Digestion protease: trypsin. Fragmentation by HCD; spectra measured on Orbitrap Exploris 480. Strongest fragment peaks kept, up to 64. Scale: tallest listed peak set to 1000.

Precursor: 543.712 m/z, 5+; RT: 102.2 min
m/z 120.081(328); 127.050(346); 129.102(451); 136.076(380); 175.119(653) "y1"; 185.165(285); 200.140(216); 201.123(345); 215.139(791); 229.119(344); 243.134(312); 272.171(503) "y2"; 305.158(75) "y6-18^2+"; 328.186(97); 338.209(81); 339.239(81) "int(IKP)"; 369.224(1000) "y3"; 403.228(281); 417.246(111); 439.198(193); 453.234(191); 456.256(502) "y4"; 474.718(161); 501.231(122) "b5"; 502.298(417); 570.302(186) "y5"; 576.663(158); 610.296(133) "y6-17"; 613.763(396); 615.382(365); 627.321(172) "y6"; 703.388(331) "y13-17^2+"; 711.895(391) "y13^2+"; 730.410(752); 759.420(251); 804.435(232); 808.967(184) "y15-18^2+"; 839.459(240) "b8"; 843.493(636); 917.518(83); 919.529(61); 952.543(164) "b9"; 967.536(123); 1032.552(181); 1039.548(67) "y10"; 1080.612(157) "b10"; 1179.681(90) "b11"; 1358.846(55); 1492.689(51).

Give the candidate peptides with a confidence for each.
{"GDTNIKPILQVINIRPITTGNSPPR": "99%"}

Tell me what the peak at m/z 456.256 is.
m/z 456.256 = y4; the last 4 residues (SPPR), charge 1+.